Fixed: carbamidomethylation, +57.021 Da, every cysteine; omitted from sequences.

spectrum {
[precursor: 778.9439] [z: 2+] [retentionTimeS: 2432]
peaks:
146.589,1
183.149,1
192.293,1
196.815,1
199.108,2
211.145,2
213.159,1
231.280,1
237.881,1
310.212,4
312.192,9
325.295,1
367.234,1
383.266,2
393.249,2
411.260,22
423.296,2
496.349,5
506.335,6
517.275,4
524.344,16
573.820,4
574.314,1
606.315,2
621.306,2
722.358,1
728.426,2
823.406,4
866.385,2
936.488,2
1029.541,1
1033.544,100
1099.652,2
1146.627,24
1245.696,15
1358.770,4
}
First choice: TPIVLPITTGGNFAR
Confidence in the match: high, 99%
Calculated mass: 1555.8722 Da
Bond coverage: 9 of 14
Labelled peaks: 183.149: int(PI-CO), 199.108: b2, 211.145: int(PI), 213.159: int(IV), 310.212: int(PIV), 312.192: b3, 383.266: a4, 393.249: b4-H2O, 411.260: b4, 423.296: int(PIVL), 496.349: a5, 506.335: b5-H2O, 517.275: y10++, 524.344: b5, 573.820: y11++, 621.306: y6, 722.358: y7, 728.426: y14++, 823.406: y8, 936.488: y9, 1033.544: y10, 1146.627: y11, 1245.696: y12, 1358.770: y13

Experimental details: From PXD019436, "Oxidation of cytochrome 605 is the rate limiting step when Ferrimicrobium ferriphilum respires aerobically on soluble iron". This sample is of Ferrimicrobium acidiphilum DSM 19497 origin. Sample conditions: strain: DSM 19497; material: cells. Digestion enzyme: trypsin. Acquired on Orbitrap Fusion with HCD.